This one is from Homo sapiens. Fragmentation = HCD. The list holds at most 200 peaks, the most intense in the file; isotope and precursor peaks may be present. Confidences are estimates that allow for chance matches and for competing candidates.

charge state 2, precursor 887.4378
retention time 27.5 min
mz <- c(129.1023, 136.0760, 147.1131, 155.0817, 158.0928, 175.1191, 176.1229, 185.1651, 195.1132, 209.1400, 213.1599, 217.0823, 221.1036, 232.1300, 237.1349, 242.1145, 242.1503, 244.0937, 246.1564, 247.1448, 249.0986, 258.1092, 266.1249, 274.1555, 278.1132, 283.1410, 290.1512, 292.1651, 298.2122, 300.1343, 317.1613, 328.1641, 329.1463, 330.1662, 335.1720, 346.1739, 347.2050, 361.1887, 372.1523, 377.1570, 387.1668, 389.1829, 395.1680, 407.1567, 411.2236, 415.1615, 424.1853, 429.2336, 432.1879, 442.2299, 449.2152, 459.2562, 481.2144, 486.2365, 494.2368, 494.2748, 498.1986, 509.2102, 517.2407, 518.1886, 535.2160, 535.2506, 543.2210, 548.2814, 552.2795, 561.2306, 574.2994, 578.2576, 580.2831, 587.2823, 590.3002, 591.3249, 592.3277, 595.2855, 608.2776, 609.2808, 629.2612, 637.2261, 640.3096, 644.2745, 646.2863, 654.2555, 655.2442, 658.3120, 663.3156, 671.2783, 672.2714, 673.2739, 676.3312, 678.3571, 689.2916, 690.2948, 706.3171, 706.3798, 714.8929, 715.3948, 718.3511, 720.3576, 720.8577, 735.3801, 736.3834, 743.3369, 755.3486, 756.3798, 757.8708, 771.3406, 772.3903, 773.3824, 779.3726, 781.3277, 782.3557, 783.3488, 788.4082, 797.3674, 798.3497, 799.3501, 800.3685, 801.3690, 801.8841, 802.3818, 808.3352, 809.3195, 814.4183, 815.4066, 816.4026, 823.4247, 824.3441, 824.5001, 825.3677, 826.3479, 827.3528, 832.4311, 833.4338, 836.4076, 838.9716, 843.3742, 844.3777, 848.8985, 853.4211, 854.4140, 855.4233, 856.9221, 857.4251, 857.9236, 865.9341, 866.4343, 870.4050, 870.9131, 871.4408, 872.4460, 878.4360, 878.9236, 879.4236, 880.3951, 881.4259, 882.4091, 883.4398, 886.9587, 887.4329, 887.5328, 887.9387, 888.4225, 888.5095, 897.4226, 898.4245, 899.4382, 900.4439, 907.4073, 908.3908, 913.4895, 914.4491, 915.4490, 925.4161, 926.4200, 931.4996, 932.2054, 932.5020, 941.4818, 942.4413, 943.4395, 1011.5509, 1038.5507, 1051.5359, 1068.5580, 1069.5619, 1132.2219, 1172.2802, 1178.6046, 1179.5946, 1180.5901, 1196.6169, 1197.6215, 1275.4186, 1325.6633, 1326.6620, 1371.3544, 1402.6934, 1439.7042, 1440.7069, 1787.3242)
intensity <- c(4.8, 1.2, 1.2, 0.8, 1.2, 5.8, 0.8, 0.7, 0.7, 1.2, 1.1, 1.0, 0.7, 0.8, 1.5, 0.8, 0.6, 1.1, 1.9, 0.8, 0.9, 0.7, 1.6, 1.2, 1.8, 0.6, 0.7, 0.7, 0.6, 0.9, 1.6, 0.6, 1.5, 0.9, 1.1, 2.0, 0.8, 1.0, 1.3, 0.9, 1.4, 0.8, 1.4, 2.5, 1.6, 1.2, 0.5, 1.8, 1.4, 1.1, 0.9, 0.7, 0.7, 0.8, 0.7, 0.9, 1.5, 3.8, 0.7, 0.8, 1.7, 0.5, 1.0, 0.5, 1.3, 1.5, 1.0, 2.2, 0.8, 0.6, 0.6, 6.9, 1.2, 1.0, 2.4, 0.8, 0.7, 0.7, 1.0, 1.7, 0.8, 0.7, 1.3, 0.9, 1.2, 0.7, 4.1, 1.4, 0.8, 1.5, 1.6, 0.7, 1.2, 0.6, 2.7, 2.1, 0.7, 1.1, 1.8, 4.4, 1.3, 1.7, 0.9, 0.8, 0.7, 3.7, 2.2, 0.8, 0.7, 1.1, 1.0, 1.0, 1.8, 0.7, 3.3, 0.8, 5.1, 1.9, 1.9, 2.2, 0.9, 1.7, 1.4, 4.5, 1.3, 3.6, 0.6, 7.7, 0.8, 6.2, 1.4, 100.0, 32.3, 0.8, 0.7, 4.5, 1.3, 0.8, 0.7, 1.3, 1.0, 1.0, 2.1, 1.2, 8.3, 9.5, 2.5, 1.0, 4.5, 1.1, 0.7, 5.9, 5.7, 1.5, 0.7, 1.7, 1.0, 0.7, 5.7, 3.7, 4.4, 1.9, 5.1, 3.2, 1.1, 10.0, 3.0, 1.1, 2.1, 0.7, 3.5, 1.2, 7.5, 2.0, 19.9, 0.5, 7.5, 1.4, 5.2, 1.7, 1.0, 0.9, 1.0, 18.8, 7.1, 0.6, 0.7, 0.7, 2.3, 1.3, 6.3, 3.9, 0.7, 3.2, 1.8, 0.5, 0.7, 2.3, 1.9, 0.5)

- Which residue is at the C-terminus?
  That is arginine (R).

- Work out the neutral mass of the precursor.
  Taking the proton mass 1.00728 off the m/z and then multiplying by 2 gives 1772.861 Da.

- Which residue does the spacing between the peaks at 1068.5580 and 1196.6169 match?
  Measured gap 128.0589 versus residue mass 128.0586: a match to glutamine (Q).

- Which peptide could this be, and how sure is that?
  (carb)-KYNEQHVPGSPFTAR - 0.99

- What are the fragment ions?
  175.1191 [y1] | 246.1564 [y2] | 347.2050 [y3] | 494.2748 [y4] | 591.3249 [y5] | 678.3571 [y6] | 735.3801 [y7] | 832.4311 [y8] | 931.4996 [y9] | 1068.5580 [y10] | 1196.6169 [y11] | 1325.6633 [y12] | 1439.7042 [y13] | 720.3576 [y13++] | 801.8841 [y14++] | 335.1720 [b2] | 449.2152 [b3] | 578.2576 [b4] | 706.3171 [b5] | 843.3742 [b6] | 942.4413 [b7] | 158.0928 [y1-NH3] | 574.2994 [y5-NH3] | 718.3511 [y7-NH3] | 814.4183 [y8-H2O] | 815.4066 [y8-NH3] | 913.4895 [y9-H2O] | 1051.5359 [y10-NH3] | 1178.6046 [y11-H2O] | 1179.5946 [y11-NH3] | 590.3002 [y11-NH3++] | 317.1613 [b2-H2O] | 432.1879 [b3-NH3] | 561.2306 [b4-NH3] | 689.2916 [b5-NH3] | 825.3677 [b6-H2O] | 826.3479 [b6-NH3] | 925.4161 [b7-NH3] | 914.4491 [a7] | 878.4360 [prec-H2O++] | 878.9236 [prec-NH3++] | 887.4329 [prec++] | 155.0817 [internal PG] | 209.1400 [internal HV-CO] | 237.1349 [internal HV] | 242.1145 [internal PGS] | 244.0937 [internal NE] | 258.1092 [internal EQ] | 266.1249 [internal QH] | 278.1132 [internal YN] | 328.1641 [internal PFT-H2O] | 346.1739 [internal PFT] | 372.1523 [internal NEQ] | 377.1570 [internal EQH-H2O] | 389.1829 [internal GSPF] | 395.1680 [internal EQH] | 407.1567 [internal YNE] | 486.2365 [internal PGSPF] | 494.2368 [internal EQHV] | 509.2102 [internal NEQH] | 535.2160 [internal YNEQ] | 587.2823 [internal PGSPFT] | 136.0760 [imm. Y] | 176.1229 [y1 13C] | 592.3277 [y5 13C] | 690.2948 [b5-NH3 13C] | 720.8577 [y13++ 13C] | 736.3834 [y7 13C] | 802.3818 [y14++ 13C] | 816.4026 [y8-NH3 13C] | 827.3528 [b6-NH3 13C] | 833.4338 [y8 13C] | 844.3777 [b6 13C] | 879.4236 [prec-NH3++ 13C] | 887.9387 [prec++ 13C] | 915.4490 [a7 13C] | 926.4200 [b7-NH3 13C] | 932.5020 [y9 13C] | 943.4395 [b7 13C] | 1069.5619 [y10 13C] | 1180.5901 [y11-NH3 13C] | 1197.6215 [y11 13C] | 1326.6620 [y12 13C] | 1440.7069 [y13 13C]

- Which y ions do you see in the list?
  y1, y2, y3, y4, y5, y6, y7, y8, y9, y10, y11, y12, y13 and y14.

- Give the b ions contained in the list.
  b2, b3, b4, b5, b6 and b7.

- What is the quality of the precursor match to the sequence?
  Calculation gives m/z 887.4370, hence an error of +0.9 ppm.

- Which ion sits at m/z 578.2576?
  The peak at m/z 578.2576 comes from b4, that is, the first 4 residues (KYNE), charge 1+.